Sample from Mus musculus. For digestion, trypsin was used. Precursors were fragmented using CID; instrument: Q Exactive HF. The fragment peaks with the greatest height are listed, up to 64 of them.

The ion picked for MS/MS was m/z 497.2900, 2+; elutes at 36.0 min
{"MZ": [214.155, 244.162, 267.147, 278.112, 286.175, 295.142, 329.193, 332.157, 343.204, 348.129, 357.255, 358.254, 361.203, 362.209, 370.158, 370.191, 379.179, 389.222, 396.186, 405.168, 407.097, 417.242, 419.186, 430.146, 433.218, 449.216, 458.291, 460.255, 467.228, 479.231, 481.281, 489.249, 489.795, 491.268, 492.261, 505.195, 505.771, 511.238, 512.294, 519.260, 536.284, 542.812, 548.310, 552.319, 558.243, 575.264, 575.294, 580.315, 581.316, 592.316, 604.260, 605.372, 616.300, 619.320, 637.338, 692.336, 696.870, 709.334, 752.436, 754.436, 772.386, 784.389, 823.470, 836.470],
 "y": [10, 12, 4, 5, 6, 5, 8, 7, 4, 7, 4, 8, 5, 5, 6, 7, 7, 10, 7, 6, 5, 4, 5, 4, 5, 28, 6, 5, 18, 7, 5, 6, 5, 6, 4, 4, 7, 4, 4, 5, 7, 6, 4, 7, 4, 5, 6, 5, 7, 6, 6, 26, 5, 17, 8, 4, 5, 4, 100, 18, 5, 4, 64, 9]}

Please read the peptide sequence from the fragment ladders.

From precursor m/z 497.2900 and charge 2+, the neutral mass comes to 992.565 Da.

From the C-terminus, the y series, with water plus one proton (19.018) as its origin:
y2 244.162: +225.144 = a gap (could be K + P, in either order)
y3 357.255: +113.093 = L/I
y4 458.291: +101.036 = T
y5 605.372: +147.081 = F
y6 752.436: +147.064 = F
y7 823.470: +71.034 = A
Gap from the last y ion to MH+: 170.10 = L/I with the terminal +57.02

b ions in order from the N-terminus, measured from a proton (1.007):
b(n) 389.222: +388.215 = a gap that this step does not resolve
b(n) 536.284: +147.062 = F
b(n) 637.338: +101.054 = T
Subtract the last b ion from the whole peptide (MH+, less water): 338.22 = a gap that this step does not resolve

What the steps support is [Carbamidomethyl]-LAFFTL<gap 225.144>; they leave the rest open. Each L may be isoleucine.

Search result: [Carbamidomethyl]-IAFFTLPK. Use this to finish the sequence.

Gap 225.144 -> PK (225.148)
Total: 992.570 Da calculated, 992.565 Da from the precursor.

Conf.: highly likely
Fragment annotation: 214.155 is a2 | 244.162 is y2 | 357.255 is y3 | 362.209 is FTL internal | 389.222 is b3 | 458.291 is y4 | 467.228 is AFFT internal | 536.284 is b4 | 605.372 is y5 | 619.320 is b5-18 | 637.338 is b5 | 752.436 is y6 | 823.470 is y7